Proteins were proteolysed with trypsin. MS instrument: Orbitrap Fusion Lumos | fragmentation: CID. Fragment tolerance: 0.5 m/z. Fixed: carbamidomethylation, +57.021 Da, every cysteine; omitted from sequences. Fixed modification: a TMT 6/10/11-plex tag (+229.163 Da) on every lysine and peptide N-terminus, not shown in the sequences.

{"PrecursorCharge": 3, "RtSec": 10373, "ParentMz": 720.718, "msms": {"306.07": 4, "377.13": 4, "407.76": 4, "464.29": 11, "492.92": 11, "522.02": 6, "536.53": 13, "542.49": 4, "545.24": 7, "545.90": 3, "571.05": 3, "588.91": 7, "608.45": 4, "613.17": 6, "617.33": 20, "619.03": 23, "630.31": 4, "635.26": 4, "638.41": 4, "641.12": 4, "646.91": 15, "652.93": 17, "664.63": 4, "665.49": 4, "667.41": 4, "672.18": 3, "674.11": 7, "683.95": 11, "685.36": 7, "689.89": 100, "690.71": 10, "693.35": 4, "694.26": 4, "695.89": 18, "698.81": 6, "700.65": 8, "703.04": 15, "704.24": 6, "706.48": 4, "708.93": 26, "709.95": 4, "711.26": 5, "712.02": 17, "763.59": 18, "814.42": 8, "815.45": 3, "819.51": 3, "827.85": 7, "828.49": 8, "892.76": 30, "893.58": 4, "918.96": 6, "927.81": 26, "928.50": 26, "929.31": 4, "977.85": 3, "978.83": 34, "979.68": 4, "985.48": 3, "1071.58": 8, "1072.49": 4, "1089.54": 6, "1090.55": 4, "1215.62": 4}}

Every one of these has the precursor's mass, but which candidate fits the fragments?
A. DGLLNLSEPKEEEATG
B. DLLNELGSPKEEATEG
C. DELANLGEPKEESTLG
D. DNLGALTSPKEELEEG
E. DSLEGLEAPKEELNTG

Candidate B.

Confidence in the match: secure, 99%
Annotated peaks:
306.07  y3+ +TEG
377.13  y4+ +A
635.26  y6+ +EE
1089.54  y8+ +PK
545.24  y8++
588.91  y9++ +S
617.33  y10++ +G
674.11  y11++ +L
685.36  b4+
814.42  b5+ +E
464.29  b6++ +L
492.92  b7++ +G
1071.58  b8+ +S
763.59  b10++ +PK
892.76  b12++ +EE
928.50  b13++ +A
978.83  b14++ +T
667.41  b4-H2O+
536.53  b8++ or y8-H2O++
815.45  b5+ M+1
1072.49  b8+ M+1
1090.55  y8+ M+1